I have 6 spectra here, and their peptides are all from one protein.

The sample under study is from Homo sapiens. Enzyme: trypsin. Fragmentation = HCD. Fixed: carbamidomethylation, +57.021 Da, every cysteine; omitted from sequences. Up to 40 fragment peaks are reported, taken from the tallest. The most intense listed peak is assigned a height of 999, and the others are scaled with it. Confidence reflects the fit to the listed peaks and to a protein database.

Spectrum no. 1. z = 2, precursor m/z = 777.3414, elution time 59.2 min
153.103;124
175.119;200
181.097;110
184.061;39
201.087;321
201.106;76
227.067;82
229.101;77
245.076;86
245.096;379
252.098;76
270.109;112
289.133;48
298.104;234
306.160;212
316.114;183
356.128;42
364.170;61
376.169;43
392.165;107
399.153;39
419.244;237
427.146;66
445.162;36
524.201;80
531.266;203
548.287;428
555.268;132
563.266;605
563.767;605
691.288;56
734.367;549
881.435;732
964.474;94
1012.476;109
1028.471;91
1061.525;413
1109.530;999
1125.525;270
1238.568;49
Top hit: Q[+0.9840]DAEPMFWEIMR - 99%
Assignments: y1 at 175.12; int AE at 201.09; int PM-CO at 201.11; b2-H2O at 227.07; int PM at 229.10; b2 at 245.08; y2-NH3 at 289.13; b3-H2O at 298.10; y2 at 306.16; b3 at 316.11; int PMF at 376.17; y3 at 419.24; b4-H2O at 427.15; b5-H2O at 524.20; y4 at 548.29; y8 2+ at 555.27; int PMFWE at 691.29; y5 at 734.37; y6 at 881.44; y7 at 1012.48; y8 at 1109.53; y9 at 1238.57

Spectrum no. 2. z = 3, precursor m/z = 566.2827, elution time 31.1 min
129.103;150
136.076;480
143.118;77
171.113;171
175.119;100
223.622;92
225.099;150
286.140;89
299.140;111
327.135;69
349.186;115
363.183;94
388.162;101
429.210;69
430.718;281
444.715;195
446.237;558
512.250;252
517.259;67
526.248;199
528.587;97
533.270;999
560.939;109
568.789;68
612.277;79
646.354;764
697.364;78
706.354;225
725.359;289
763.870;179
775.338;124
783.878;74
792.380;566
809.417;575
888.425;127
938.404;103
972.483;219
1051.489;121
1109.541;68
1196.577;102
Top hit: LGDSKSHYYISPSSR - 99%
Assignments: imm(Y) at 136.08; a2 at 143.12; b2 at 171.11; y1 at 175.12; y4 2+ at 223.62; int SH at 225.10; b3 at 286.14; int YY-CO at 299.14; int YY at 327.14; y3 at 349.19; b7 2+ at 363.18; int SHY at 388.16; y4-NH3 at 429.21; b8 2+ at 444.72; y4 at 446.24; b9 2+ at 526.25; y14 3+ at 528.59; y5 at 533.27; y6 at 646.35; a7 at 697.36; y12 2+ at 706.35; b7 at 725.36; y13 2+ at 763.87; y14 2+ at 792.38; y7 at 809.42; b8 at 888.43; y8 at 972.48; b9 at 1051.49; y9 at 1109.54; y10 at 1196.58

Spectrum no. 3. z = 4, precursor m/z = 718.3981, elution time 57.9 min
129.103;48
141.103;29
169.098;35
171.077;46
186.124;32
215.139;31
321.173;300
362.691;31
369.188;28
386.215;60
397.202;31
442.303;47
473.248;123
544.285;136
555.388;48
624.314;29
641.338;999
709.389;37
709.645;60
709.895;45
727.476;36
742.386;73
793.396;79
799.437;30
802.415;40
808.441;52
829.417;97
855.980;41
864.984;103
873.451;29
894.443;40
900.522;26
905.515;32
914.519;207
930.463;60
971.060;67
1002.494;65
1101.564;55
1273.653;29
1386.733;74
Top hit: GKIDM[+15.9949]LQAEVTALKTLVITSTPASPNR - 99%
Assignments: b3-H2O 2+ at 141.10; b2-NH3 at 169.10; b2 at 186.12; int TL at 215.14; y6 2+ at 321.17; y7-H2O 2+ at 362.69; y3-NH3 at 369.19; y3 at 386.22; int KTLV at 442.30; y4 at 473.25; y5 at 544.29; y6-NH3 at 624.31; y6 at 641.34; y7 at 742.39; b15-H2O 2+ at 799.44; b7 at 802.42; b15 2+ at 808.44; y8 at 829.42; b16-H2O 2+ at 855.98; b16 2+ at 864.98; b8 at 873.45; b17-H2O 2+ at 905.52; b17 2+ at 914.52; y9 at 930.46; b18 2+ at 971.06; b9 at 1002.49; b10 at 1101.56; b12 at 1273.65; b13 at 1386.73

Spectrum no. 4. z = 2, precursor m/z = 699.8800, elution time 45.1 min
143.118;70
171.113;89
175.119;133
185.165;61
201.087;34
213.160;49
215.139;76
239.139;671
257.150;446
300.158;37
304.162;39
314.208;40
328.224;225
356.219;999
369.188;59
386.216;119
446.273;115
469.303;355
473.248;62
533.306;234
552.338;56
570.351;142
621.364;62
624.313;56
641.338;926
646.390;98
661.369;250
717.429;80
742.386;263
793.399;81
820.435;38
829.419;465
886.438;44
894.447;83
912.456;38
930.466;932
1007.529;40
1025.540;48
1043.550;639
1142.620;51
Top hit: [+42.0106]-TLVITSTPASPNR - 99%
Assignments: y1 at 175.12; int LV-CO at 185.17; int LV at 213.16; int IT at 215.14; b2-H2O at 239.14; b2 at 257.15; int VIT at 314.21; a3 at 328.22; b3 at 356.22; y3-NH3 at 369.19; y3 at 386.22; b4 at 469.30; y4 at 473.25; b5-H2O at 552.34; b5 at 570.35; y6-NH3 at 624.31; y6 at 641.34; y7 at 742.39; y8 at 829.42; y9-H2O at 912.46; y9 at 930.47; y10-H2O at 1025.54; y10 at 1043.55; y11 at 1142.62

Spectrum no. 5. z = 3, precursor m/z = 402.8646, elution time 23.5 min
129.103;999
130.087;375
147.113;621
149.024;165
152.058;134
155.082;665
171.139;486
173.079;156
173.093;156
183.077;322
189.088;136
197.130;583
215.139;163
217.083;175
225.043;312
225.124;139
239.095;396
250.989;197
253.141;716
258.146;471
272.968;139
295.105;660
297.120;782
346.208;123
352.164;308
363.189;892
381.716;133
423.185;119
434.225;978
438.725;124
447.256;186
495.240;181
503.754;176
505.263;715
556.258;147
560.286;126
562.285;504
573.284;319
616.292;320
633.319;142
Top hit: EANMKQAASEK - 99%
Assignments: y1-H2O at 129.10; y1-NH3 at 130.09; y1 at 147.11; a2 at 173.09; b2-H2O at 183.08; int SE-CO at 189.09; int SE at 217.08; y2-H2O at 258.15; b3-H2O at 297.12; y3 at 363.19; y4 at 434.23; y9-NH3 2+ at 495.24; y9 2+ at 503.75; y5 at 505.26; b5-H2O at 556.26; y6-NH3 at 616.29; y6 at 633.32

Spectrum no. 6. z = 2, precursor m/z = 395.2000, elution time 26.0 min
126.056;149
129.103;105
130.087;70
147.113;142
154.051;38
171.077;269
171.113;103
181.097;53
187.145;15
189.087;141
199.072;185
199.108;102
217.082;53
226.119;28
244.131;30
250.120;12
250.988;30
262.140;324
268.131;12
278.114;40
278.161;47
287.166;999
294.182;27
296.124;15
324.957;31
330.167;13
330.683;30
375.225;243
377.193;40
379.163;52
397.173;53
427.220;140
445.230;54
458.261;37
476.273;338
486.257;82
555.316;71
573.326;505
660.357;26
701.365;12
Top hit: ESPTLDK - 90%
Assignments: y1-H2O at 129.10; y1-NH3 at 130.09; y1 at 147.11; int PT-CO at 171.11; int PT-H2O at 181.10; a2 at 189.09; b2-H2O at 199.07; int PT at 199.11; b2 at 217.08; y2-H2O at 244.13; y2 at 262.14; y5-H2O 2+ at 278.16; y5 2+ at 287.17; b3-H2O at 296.12; int TLD at 330.17; y6 2+ at 330.68; y3 at 375.23; b4-H2O at 397.17; int PTLD at 427.22; y4-H2O at 458.26; y4 at 476.27; y5-H2O at 555.32; y5 at 573.33; y6 at 660.36

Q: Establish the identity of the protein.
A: Guanine nucleotide exchange factor for Rab-3A (RAB3IL1, Q8TBN0).

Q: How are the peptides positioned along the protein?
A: EANMKQAASEK (128-138), GKIDMLQAEVTALKTLVITSTPASPNR (145-171), TLVITSTPASPNR (159-171), ESPTLDK (233-239), LGDSKSHYYISPSSR (317-331), QDAEPMFWEIMR (354-365).

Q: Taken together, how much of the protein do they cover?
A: Sequence coverage is 19% (72 of 382 residues).